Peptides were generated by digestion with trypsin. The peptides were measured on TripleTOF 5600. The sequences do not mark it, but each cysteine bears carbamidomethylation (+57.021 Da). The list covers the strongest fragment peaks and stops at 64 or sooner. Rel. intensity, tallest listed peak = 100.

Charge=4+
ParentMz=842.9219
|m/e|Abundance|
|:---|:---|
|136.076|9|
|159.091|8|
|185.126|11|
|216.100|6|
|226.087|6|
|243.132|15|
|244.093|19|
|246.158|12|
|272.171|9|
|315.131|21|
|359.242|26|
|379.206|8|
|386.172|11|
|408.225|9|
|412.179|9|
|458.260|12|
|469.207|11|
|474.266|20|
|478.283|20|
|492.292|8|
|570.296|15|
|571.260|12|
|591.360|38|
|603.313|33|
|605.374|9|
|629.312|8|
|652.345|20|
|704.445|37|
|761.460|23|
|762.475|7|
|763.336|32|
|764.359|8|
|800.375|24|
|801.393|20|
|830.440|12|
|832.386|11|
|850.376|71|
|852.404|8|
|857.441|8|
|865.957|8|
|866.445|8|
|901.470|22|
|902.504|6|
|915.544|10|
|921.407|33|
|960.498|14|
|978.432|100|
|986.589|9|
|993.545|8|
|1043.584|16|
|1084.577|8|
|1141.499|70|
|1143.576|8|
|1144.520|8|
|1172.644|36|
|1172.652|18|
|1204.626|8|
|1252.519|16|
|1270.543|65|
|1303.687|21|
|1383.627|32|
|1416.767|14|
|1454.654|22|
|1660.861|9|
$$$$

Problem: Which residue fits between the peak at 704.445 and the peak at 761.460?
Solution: The match is glycine (G): gap 57.015, residue mass 57.021.

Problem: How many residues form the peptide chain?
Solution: 33 residues.

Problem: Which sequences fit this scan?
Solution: VLGAHIIGPGAGEMINEAALALEYGASCEDIAR
ID confidence: confident, 99%

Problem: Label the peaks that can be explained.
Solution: 978.432 = y9, 850.376 = y7, 1141.499 = y10, 1270.543 = y11, 591.360 = b6, 704.445 = b7, 1172.644 = b13, 921.407 = y8, 603.313 = y5, 763.336 = y6, 1383.627 = y12, 359.242 = y3, 761.460 = b8, 1454.654 = y13, 901.470 = b19++, 1303.687 = b14, 315.131 = internal-NEA, 652.345 = b14++, 474.266 = y4, 478.283 = b5, 244.093 = internal-NE, 1043.584 = b12, 1252.519 = y11-H2O, 1416.767 = b15, 246.158 = y2, 571.260 = y10++, 830.440 = b17++, 915.544 = b10, 136.076 = imm Y, 986.589 = b11, 865.957 = b18++, 857.441 = b18-NH3++, 993.545 = b21++, 216.100 = internal-GAS